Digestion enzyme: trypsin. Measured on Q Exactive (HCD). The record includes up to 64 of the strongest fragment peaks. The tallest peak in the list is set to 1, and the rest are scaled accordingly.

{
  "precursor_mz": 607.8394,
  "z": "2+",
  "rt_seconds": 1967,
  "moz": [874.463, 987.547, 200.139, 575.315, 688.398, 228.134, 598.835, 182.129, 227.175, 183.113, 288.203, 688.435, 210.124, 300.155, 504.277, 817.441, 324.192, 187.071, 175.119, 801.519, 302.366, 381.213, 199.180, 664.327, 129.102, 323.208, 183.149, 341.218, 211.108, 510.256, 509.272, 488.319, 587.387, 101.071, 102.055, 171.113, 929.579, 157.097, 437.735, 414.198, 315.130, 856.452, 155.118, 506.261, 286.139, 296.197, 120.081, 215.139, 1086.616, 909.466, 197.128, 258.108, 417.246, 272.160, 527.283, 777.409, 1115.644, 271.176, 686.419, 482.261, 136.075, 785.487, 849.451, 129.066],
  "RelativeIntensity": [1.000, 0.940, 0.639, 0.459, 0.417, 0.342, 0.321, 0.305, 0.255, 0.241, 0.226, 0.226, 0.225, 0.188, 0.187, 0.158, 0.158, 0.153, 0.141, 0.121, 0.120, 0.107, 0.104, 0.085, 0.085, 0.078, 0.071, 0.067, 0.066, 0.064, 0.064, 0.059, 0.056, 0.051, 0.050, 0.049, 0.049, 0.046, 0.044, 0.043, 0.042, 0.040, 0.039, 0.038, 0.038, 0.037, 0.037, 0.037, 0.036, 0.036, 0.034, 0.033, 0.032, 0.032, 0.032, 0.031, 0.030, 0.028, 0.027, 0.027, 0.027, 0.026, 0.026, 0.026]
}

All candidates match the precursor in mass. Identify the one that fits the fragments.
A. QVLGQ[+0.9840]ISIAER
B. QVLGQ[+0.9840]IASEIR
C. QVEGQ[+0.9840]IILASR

Choose B, QVLGQ[+0.9840]IASEIR. Ion types: b and y; matched: 11 for A, 14 for B and 5 for C.

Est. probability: 99%
Peak assignments: y8 874.463, y9 987.547, a2 200.139, y5 575.315, y6 688.398, b2 228.134, precursor-H2O^2 598.835, y2 288.203, b2-H2O 210.124, internal LGQ[+0.9840] 300.155, y4 504.277, y7 817.441, b3-NH3 324.192, internal GQ[+0.9840] 187.071, y1 175.119, b4-NH3 381.213, b3-H2O 323.208, b3 341.218, b2-NH3 211.108, b5-NH3 510.256, b5-H2O 509.272, a1 101.071, imm. E 102.055, internal LG 171.113, y8^2 437.735, y8-H2O 856.452, y10 1086.616, b9-H2O 909.466, y3 417.246, internal IAS 272.160, b5 527.283, y2-NH3 271.176